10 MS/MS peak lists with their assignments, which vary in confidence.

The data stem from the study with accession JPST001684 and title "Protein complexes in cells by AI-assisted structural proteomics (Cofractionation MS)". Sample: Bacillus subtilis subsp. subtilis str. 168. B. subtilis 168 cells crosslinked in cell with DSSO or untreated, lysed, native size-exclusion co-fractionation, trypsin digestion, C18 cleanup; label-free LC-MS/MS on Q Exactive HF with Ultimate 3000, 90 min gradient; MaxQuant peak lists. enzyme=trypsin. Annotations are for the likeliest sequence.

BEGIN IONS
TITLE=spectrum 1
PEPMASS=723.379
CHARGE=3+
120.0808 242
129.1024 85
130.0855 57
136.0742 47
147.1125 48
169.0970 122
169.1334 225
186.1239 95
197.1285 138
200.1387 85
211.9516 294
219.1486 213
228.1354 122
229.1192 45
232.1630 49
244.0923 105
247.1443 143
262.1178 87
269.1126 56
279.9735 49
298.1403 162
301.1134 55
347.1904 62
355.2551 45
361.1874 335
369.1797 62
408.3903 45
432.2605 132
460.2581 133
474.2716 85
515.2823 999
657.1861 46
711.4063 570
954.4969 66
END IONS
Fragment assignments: none
Sequence: no reliable match

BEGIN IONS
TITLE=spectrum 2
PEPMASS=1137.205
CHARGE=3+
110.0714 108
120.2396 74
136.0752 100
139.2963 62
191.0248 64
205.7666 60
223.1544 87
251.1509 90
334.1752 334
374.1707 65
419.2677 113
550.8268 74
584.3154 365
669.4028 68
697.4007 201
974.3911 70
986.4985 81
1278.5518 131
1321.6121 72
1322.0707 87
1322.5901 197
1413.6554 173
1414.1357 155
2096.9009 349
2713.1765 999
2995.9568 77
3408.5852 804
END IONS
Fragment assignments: y24 at 2713.1765 | b5 at 584.3154 | y18 at 2096.9009 | b3 at 334.1752 | b6 at 697.4007 | y11-H2O at 1322.5901 | y25^2 at 1413.6554 | H immonium at 110.0714 | Y immonium at 136.0752 | IH internal at 251.1509 | IH-CO internal at 223.1544 | y23^2 at 1321.6121 | a6 at 669.4028
Sequence: YLGIHIASPVFDGAREEDVW(+31.99)ETLEEAGMSR
Assignment confidence: 25%
Next best: YLGIHIASPVFDGAREEDVWETLEEAGM(+31.99)SR (10%); other (65%)
Localization is not certain.

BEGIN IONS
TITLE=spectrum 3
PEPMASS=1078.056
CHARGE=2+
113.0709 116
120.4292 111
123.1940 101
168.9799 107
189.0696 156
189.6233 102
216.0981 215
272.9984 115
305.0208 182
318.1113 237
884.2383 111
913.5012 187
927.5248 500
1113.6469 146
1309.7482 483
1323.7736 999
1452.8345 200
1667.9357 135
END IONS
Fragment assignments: none
Sequence: no peptide assigned

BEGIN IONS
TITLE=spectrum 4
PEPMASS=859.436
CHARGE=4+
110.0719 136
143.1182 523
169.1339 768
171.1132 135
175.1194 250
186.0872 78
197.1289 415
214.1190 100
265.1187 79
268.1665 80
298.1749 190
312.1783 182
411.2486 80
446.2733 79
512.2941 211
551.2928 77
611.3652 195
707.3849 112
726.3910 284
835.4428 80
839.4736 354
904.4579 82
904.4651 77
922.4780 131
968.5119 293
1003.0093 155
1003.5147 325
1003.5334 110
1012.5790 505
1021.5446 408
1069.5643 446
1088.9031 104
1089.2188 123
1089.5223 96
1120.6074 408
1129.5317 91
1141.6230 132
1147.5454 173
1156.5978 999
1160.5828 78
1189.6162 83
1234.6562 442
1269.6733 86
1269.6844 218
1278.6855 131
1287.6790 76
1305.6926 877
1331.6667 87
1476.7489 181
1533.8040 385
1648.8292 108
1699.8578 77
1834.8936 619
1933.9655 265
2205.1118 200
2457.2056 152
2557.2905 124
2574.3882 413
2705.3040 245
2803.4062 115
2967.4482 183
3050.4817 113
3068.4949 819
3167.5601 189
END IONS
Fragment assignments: y28 at 3068.4949 | y17 at 1834.8936 | a2 at 143.1182 | y9 at 1012.5790 | y14 at 1533.8040 | y19^2 M+1 at 1003.5147 | y18 at 1933.9655 | y1 at 175.1194 | y25 at 2705.3040 | y21 at 2205.1118 | PVT internal at 298.1749 | y29 at 3167.5601 | y27 at 2967.4482 | y19^2 at 1003.0093 | y23 at 2457.2056 | H immonium at 110.0719 | b2 at 171.1132 | y10 at 1141.6230 | y11 at 1278.6855 | y28-H2O at 3050.4817 | y15 at 1648.8292 | b3 at 268.1665 | y4 at 446.2733 | y22^2 at 1160.5828
Sequence: GLPVTYVFTHDSIAVGEDGPTHEPVEQLASLR
Assignment confidence: 99%
Monoisotopic mass: 3433.7154 Da

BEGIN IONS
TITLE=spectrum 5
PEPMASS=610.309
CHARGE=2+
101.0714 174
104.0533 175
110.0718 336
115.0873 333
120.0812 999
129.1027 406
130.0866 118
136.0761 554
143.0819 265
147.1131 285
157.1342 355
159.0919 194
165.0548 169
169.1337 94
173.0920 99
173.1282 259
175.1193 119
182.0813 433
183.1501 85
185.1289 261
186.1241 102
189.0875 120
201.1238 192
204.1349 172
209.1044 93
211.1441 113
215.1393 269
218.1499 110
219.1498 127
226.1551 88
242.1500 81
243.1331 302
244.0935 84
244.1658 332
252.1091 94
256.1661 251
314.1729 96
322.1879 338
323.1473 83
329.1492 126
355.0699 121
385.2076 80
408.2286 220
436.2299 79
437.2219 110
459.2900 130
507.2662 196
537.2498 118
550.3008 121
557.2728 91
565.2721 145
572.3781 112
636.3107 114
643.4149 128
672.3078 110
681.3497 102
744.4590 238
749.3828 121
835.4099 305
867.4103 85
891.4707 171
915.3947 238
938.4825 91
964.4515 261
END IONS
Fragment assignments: F immonium at 120.0812 | Y immonium at 136.0761 | y1 at 182.0813 | H immonium at 110.0718 | a2 at 115.0873 | y7 at 835.4099 | b2 at 143.0819 | y8 at 964.4515 | b3 at 256.1661 | b9 at 891.4707 | y2 at 329.1492 | y4 at 537.2498 | AIE internal at 314.1729 | NHA internal at 323.1473 | b4 at 385.2076 | ALNH internal at 436.2299
Sequence: AAIEALNHAFY
Assignment confidence: 99%
Monoisotopic mass: 1218.6033 Da

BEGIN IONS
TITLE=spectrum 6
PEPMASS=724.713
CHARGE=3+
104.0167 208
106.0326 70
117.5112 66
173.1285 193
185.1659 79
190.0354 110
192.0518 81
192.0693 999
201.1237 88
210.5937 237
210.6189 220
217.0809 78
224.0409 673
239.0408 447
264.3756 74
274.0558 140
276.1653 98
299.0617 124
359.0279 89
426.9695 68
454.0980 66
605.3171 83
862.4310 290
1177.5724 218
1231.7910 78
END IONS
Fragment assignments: y7 at 862.4310 | y10 at 1177.5724 | a2 at 173.1285 | b2 at 201.1237 | y5 at 605.3171
Sequence: SLLRNPNTVSEVQELSE(+14.02)SR
Assignment confidence: 25%
Next best: SLLRNPNTVSEVQELSESR(+14.02) (10%); SLLRNPNTVSEVQE(+14.02)LSESR (5%); other (60%)
Localization is not certain.

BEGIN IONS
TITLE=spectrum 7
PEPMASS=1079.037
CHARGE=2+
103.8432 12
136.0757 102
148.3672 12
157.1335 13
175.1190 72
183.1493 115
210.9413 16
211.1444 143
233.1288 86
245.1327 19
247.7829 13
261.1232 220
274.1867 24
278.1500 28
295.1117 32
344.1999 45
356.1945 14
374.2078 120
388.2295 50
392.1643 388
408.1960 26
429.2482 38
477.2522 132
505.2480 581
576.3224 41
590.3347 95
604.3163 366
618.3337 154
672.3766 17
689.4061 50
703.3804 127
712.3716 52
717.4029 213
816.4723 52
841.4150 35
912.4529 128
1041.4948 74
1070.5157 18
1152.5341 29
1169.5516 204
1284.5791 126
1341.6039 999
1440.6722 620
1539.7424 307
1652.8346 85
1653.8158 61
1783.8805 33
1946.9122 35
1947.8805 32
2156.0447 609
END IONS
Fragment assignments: y13 at 1341.6039 | y14 at 1440.6722 | b4 at 505.2480 | PYM internal at 392.1643 | PYMLV internal at 604.3163 | y15 at 1539.7424 | PY internal at 261.1232 | b6 at 717.4029 | y11 at 1169.5516 | b5 at 618.3337 | b2 at 211.1444 | a4 at 477.2522 | y9 at 912.4529 | PYMLVV internal at 703.3804 | y12 at 1284.5791 | b3 at 374.2078 | a2 at 183.1493 | Y immonium at 136.0757 | a5 at 590.3347 | PY-CO internal at 233.1288 | y16 at 1652.8346 | y10 at 1041.4948 | y1 at 175.1190 | y7 at 712.3716 | b7 at 816.4723 | a6 at 689.4061 | y3 at 388.2295 | MLV internal at 344.1999 | y8 at 841.4150 | y18 at 1946.9122 | y17 at 1783.8805 | YM internal at 295.1117 | y11-NH3 at 1152.5341 | YML internal at 408.1960 | y2 at 274.1867 | ML internal at 245.1327 | precursor-NH3^2 at 1070.5157 | b3-H2O at 356.1945
Sequence: IPYMLVVGDQEAEN(-17.03)GAVNVR
Assignment confidence: 70%
Next best: other (30%)

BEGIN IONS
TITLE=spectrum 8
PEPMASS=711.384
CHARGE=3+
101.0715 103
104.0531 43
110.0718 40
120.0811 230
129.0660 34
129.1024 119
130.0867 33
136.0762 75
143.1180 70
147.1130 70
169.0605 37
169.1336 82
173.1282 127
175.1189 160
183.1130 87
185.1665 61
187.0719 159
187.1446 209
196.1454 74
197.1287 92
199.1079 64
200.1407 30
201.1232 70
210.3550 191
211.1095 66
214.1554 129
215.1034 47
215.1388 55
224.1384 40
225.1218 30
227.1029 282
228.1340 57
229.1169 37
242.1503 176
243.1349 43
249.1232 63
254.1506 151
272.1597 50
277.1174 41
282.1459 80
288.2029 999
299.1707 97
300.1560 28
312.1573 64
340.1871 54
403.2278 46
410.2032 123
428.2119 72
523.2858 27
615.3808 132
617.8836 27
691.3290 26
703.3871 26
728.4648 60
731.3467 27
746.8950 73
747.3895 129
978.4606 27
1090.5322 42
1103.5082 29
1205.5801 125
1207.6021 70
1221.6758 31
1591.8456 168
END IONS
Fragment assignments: y2 at 288.2029 | y15 at 1591.8456 | y1 at 175.1189 | b2 at 187.0719 | y5 at 615.3808 | b4-H2O at 410.2032 | Q immonium at 101.0715 | GIQ internal at 299.1707 | b3-H2O at 282.1459 | y14^2 at 746.8950 | b4 at 428.2119 | y6 at 728.4648 | a3 at 272.1597 | y3 at 403.2278 | y4-NH3^2 at 243.1349 | H immonium at 110.0718 | b2-H2O at 169.0605 | b3 at 300.1560 | b5-H2O at 523.2858 | y13^2 at 703.3871
Sequence: EGIQLVSGGTDN(-17.03)HLILVDLR
Assignment confidence: 65%
Next best: other (35%)

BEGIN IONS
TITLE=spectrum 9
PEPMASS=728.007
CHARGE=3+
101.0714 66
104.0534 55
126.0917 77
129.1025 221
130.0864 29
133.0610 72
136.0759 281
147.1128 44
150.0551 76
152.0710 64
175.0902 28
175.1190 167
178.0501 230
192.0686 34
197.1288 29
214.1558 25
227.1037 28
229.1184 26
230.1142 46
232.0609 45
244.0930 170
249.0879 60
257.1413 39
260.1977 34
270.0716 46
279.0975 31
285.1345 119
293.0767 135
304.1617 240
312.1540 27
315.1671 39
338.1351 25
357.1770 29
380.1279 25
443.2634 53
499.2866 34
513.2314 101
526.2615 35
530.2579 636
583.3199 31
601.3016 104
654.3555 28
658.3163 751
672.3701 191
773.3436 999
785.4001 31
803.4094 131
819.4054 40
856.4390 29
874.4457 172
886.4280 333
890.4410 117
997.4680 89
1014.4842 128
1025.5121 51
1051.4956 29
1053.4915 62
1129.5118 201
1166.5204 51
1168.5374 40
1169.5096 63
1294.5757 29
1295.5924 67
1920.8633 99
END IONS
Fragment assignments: y7 at 773.3436 | y6 at 658.3163 | y4 at 530.2579 | y8 at 886.4280 | Y immonium at 136.0759 | y2 at 304.1617 | y10 at 1129.5118 | b7 at 672.3701 | DQ internal at 244.0930 | y1 at 175.1190 | y9 at 1014.4842 | b9 at 890.4410 | y5 at 601.3016 | y4-NH3 at 513.2314 | y9-NH3 at 997.4680 | K(ac)-NH3 immonium at 126.0917 | Q immonium at 101.0714 | M immonium at 104.0534 | b4 at 443.2634 | GTA internal at 230.1142 | b8 at 819.4054 | b11 at 1168.5374 | SGK(+42.01) internal at 315.1671 | b6-H2O at 583.3199 | YD internal at 279.0975 | DQI internal at 357.1770 | PE internal at 227.1037 | b7-H2O at 654.3555 | ID internal at 229.1184
Sequence: KSGK(+42.01)GTAM(+15.99)AYDQIDGAPEER
Assignment confidence: 85%
Next best: other (15%)
Monoisotopic mass: 2181.0008 Da

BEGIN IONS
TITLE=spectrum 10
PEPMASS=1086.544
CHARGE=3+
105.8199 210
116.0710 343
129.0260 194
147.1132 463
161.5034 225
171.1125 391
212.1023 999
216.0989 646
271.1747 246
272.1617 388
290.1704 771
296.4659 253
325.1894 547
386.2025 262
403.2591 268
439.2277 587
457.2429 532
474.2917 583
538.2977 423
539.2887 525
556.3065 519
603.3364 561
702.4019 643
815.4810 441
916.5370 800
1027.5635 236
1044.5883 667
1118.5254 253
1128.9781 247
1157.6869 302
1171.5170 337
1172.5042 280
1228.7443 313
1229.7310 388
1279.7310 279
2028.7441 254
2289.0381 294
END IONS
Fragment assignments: PN internal at 212.1023 | y8 at 916.5370 | y2 at 290.1704 | y9 at 1044.5883 | NT internal at 216.0989 | y6 at 702.4019 | b5-H2O at 439.2277 | y4 at 474.2917 | y5 at 603.3364 | PNL internal at 325.1894 | b5 at 457.2429 | b6-NH3 at 539.2887 | b6 at 556.3065 | y1 at 147.1132 | y7 at 815.4810 | b6-H2O at 538.2977 | b2 at 171.1125 | y2-H2O at 272.1617 | b13-H2O at 1171.5170 | y10 at 1157.6869 | b13-NH3 at 1172.5042 | y3 at 403.2591 | b4 at 386.2025 | b12 at 1118.5254 | y9-NH3 at 1027.5635
Sequence: GLNTAVGDEGGFAPNLGSNEEALQTIVEAIE(+14.02)K
Assignment confidence: 40%
Next best: other (60%)